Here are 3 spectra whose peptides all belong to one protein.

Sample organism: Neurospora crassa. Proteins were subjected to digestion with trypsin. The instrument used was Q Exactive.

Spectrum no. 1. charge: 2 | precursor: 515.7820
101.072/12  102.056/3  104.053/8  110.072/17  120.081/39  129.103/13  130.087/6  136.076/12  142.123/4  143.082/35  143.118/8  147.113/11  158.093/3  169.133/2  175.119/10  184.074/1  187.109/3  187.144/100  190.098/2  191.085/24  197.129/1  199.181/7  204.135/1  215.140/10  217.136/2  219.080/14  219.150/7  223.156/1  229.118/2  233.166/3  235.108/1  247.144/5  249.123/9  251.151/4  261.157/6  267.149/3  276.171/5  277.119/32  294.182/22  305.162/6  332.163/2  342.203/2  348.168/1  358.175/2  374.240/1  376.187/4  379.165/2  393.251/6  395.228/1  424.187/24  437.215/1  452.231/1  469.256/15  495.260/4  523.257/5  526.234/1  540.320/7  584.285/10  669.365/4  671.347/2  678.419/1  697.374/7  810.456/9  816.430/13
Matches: {"TLFEFVFK": "almost certain"}
Ions assigned: 147.113 y1, 294.182 y2, 393.251 y3, 540.320 y4, 669.365 y5, 816.430 y6, 215.140 b2, 129.103 y1-H2O, 130.087 y1-NH3, 276.171 y2-H2O, 197.129 b2-H2O, 187.144 a2, 358.175 internal-EFV-H2O, 376.187 internal-EFV, 424.187 internal-FEF, 523.257 internal-FEFV, 102.056 E immonium, 120.081 F immonium

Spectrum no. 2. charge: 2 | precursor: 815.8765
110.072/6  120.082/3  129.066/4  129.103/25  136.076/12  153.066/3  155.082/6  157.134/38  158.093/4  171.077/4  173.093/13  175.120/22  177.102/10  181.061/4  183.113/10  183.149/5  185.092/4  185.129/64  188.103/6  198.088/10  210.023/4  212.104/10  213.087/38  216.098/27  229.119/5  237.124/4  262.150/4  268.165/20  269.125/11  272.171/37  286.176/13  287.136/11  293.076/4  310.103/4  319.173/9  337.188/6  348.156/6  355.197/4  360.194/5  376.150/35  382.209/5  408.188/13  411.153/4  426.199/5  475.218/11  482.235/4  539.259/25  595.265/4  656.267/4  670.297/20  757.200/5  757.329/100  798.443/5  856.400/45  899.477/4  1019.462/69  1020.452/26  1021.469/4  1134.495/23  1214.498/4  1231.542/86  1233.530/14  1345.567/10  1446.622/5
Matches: {"IATNPDYVSMGYGSR": "almost certain"}
Ions assigned: 175.120 y1, 262.150 y2, 319.173 y3, 482.235 y4, 539.259 y5, 670.297 y6, 757.329 y7, 856.400 y8, 1019.462 y9, 1134.495 y10, 1231.542 y11, 1345.567 y12, 1446.622 y13, 185.129 b2, 286.176 b3, 158.093 y1-NH3, 268.165 b3-H2O, 382.209 b4-H2O, 595.265 b6-NH3, 157.134 a2, 155.082 internal-AT-H2O, 173.093 internal-AT, 185.092 internal-PD-CO, 188.103 internal-TN-CO, 198.088 internal-TN-H2O, 212.104 internal-NP, 213.087 internal-PD, 216.098 internal-TN, 269.125 internal-ATN-H2O, 287.136 internal-ATN, 376.150 internal-PDY, 475.218 internal-PDYV, 136.076 Y immonium

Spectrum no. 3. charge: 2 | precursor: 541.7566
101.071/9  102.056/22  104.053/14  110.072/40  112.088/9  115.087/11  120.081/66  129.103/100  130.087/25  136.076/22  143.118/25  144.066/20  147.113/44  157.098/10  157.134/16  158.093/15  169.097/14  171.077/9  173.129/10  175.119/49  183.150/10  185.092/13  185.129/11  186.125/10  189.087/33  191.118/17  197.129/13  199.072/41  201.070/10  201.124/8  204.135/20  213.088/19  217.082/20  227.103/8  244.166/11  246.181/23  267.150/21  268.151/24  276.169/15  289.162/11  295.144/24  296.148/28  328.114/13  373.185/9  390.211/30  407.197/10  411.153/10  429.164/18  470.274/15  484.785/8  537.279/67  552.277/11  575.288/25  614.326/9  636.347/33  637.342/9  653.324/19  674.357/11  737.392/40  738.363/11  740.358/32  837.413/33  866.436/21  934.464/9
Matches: {"DTETVFTGGR": "almost certain"}
Ions assigned: 175.119 y1, 289.162 y3, 390.211 y4, 537.279 y5, 636.347 y6, 737.392 y7, 866.436 y8, 217.082 b2, 158.093 y1-NH3, 373.185 y4-NH3, 199.072 b2-H2O, 328.114 b3-H2O, 429.164 b4-H2O, 189.087 a2, 102.056 E immonium, 112.088 R-NH3 immonium, 120.081 F immonium

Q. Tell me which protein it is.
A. RNA cytidine acetyltransferase (NAT10, V5ILM7).

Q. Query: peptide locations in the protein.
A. TLFEFVFK (321-328), DTETVFTGGR (457-466), IATNPDYVSMGYGSR (637-651).

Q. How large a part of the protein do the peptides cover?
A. 33 of the 1062 residues, or 3%.